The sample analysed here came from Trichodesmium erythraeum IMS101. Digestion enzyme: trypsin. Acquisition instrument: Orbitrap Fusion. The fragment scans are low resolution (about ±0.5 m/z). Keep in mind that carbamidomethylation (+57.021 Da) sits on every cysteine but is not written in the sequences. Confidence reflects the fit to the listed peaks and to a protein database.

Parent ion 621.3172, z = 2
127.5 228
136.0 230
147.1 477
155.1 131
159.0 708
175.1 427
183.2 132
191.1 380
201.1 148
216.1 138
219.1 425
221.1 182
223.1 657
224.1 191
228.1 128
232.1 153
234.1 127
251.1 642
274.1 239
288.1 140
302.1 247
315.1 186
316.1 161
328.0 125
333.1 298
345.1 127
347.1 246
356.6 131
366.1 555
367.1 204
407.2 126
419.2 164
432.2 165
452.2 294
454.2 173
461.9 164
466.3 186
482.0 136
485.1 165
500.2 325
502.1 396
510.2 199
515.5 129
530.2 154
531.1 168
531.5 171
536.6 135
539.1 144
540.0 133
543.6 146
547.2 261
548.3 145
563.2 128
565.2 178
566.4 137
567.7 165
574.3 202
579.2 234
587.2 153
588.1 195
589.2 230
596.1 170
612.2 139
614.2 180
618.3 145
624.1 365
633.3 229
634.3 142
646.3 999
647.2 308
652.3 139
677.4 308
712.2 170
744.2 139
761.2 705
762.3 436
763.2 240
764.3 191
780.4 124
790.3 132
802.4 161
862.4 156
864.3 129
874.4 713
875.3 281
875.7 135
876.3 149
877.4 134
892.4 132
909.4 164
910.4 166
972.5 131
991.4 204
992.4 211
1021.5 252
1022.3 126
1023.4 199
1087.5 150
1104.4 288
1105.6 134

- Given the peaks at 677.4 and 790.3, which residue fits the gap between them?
  The step is 112.9; leucine or isoleucine (L/I) has residue mass 113.1 and matches it.

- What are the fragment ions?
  {"y(1)": 147.1, "y(2)": 333.1, "y(5)": 677.4, "y(6)": 790.3, "y(7)": 877.4, "y(8)": 991.4, "b(2)": 251.1, "b(4)": 452.2, "b(5)": 565.2, "b(6)": 652.3, "b(7)": 780.4, "b(8)": 909.4, "y(2)-H2O": 315.1, "y(9)-NH3": 1087.5, "b(3)-H2O": 347.1, "b(8)-NH3": 892.4, "a(2)": 223.1, "parent-H2O 2+": 612.2, "Imm-W": 159.0}

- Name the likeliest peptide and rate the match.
  #1 HLNSISQEWK 0.99

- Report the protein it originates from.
  Phosphate-binding protein (Tery_3534, Q10YQ2), residues 189 to 198.

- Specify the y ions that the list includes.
  y1, y2, y5, y6, y7 and y8.

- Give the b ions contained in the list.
  b2, b4, b5, b6, b7 and b8.

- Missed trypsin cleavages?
  No site was missed.